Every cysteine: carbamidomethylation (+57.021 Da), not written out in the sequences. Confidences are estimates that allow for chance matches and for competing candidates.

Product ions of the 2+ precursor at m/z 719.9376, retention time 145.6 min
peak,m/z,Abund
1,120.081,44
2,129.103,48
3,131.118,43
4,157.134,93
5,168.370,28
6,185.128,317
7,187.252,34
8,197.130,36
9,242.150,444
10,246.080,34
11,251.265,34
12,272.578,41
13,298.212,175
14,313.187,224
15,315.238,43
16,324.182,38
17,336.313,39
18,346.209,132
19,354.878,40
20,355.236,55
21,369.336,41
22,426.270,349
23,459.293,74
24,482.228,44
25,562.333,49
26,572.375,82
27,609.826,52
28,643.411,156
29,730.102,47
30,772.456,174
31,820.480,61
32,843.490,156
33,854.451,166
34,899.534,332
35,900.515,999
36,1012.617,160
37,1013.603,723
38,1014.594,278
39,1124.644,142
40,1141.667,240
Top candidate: LAIQLGAQ(deam)ALLGAAK [99%]
Calculated mass: 1437.8555 Da | Precursor mass error: +3.6 ppm | Share of listed intensity explained: 71% | Cleavages seen: 10 of 14 | Organism: Homo sapiens | Precursor neutral mass: 1437.861 Da | Residues whose order the peaks leave open: L1-A2, G12-K15
Fragment annotation: y4 at 346.209, y5 at 459.293, y6 at 572.375, y7 at 643.411, y8 at 772.456, y9 at 843.490, y10 at 900.515, y11 at 1013.603, y12 at 1141.667, b2 at 185.128, b3 at 298.212, b4 at 426.270, y1-H2O at 129.103, a2 at 157.134, int IQ at 242.150, int AIQ at 313.187, int IQL at 355.236

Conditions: The sample material stems from Homo sapiens. The sample: run type: fraction series; strain: HEK293; material: cells; dose: 250 µg peptide; fraction: 06. Enzymatic digestion was performed using trypsin. Fragmentation was done with HCD.